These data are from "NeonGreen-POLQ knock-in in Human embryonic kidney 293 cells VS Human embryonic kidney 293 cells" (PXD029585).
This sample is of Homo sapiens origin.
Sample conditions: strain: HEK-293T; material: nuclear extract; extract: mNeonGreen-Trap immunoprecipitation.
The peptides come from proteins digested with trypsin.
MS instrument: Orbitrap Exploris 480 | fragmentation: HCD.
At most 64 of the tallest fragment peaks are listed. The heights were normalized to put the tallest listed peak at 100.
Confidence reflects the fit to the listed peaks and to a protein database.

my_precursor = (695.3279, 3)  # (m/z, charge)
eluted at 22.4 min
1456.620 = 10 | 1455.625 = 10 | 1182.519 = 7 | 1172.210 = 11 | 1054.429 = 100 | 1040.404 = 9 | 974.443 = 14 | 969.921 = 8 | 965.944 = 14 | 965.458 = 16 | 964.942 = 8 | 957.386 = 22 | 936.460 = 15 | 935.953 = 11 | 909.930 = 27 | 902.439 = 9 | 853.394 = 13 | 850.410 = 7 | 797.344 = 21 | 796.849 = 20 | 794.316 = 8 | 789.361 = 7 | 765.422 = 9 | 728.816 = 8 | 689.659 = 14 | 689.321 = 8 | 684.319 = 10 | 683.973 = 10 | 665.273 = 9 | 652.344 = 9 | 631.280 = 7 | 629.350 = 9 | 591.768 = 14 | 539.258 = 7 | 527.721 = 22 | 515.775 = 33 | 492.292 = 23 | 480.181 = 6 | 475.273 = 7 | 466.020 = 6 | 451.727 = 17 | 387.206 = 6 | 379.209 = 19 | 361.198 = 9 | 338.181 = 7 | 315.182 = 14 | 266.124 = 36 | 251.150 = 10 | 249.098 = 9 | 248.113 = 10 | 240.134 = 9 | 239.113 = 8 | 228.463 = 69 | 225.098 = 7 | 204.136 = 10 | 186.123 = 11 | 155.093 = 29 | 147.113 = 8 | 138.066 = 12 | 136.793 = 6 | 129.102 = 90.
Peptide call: HQLIHTEEKPFQCGECGK 90%
Modifications: none
Calculated monoisotopic mass: 2082.9615 Da
Error: +0.2 ppm
Intensity explained: 41%
Bonds covered: 6 of 17
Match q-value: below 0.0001
Protein: Zinc finger protein 517 (ZNF517, Q6ZMY9)
Observed mass: 2082.962 Da
Order not shown by the fragments: H1-Q2, T6-C16
Fragment annotation: {"129.102": "y1-18", "266.124": "b2", "909.930": "y16^2", "492.292": "b4", "797.344": "y14^2 M+1", "796.849": "y14^2", "379.209": "b3", "965.458": "y17-17^2", "315.182": "b5^2", "689.659": "parent-17^3", "853.394": "y15^2", "186.123": "y2-18", "248.113": "b2-18", "1456.620": "y13 M+1", "204.136": "y2", "1455.625": "y13", "629.350": "b5", "249.098": "b2-17", "361.198": "b3-18", "147.113": "y1", "964.942": "y17-18^2", "689.321": "parent-18^3", "475.273": "b4-17"}